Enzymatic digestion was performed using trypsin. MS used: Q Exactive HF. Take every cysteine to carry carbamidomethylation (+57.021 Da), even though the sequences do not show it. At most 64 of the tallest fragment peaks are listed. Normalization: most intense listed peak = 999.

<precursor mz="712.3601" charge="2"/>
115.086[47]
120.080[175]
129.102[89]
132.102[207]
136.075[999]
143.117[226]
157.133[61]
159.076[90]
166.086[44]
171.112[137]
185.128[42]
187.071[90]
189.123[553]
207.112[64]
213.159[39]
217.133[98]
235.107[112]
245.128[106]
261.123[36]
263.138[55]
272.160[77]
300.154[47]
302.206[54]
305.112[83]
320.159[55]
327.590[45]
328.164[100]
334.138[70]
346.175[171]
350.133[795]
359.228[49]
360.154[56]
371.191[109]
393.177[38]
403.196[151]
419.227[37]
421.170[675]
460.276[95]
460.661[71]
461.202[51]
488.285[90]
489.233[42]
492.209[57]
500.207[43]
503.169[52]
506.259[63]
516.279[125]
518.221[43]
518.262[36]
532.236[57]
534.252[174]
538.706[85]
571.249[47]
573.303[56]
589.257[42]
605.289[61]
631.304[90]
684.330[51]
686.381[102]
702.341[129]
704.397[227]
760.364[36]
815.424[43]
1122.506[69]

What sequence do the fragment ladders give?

With a charge of 2+, the precursor at m/z 712.3601 amounts to 1422.706 Da as a neutral molecule.

Starting from water plus a proton (19.018), the y series reads from the C-terminus:
y1 132.102: +113.084 = L/I
y2 189.123: +57.021 = G
y3 302.206: +113.083 = L/I
y4 359.228: +57.022 = G
y5 460.276: +101.048 = T
y7 704.397: +244.121 = maybe F + P, or L/I + M; order not shown
Subtracting the last y ion from MH+: 719.32 = a stretch of undetermined residues

For the b series, read from the N-terminus and start from a proton (1.007):
b 187.071: +186.064 = maybe W, or A + D, or E + G; order not shown
b 350.133: +163.062 = Y
b 421.170: +71.037 = A
b 534.252: +113.082 = L/I
b 605.289: +71.037 = A
b 1122.506: +517.217 = a stretch of undetermined residues
Between the last b ion and the whole peptide (MH+ - H2O): 283.20 = a stretch of undetermined residues

From b 605.289, y 704.397 and the neutral mass: 115.03 = D

What the steps support is {186.064}YALAD{244.121}TGLGL; they leave the rest open. L is written for L/I.

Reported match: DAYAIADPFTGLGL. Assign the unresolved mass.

186.064: DA, 186.064 by calculation
244.121: PF, 244.121 by calculation
The whole peptide comes to 1422.703 Da, against 1422.706 measured.

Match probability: 0.99
Ions assigned:
- 120.080: immonium F
- 132.102: y1
- 136.075: immonium Y
- 157.133: internal-AI-CO
- 159.076: a2
- 171.112: y2-H2O
- 185.128: internal-AI
- 187.071: b2
- 189.123: y2
- 207.112: internal-AY-CO
- 217.133: internal-PF-CO
- 235.107: internal-AY
- 245.128: internal-PF
- 272.160: internal-TGL
- 300.154: internal-IAD
- 302.206: y3
- 328.164: internal-PFT-H2O
- 346.175: internal-PFT
- 350.133: b3
- 359.228: y4
- 360.154: internal-DPF
- 371.191: internal-AIAD
- 393.177: a4
- 403.196: internal-PFTG
- 419.227: internal-AYAI
- 421.170: b4
- 460.276: y5
- 461.202: internal-DPFT
- 506.259: a5
- 516.279: internal-PFTGL
- 534.252: b5
- 573.303: internal-PFTGLG
- 605.289: b6
- 686.381: y7-H2O
- 704.397: y7
- 1122.506: b11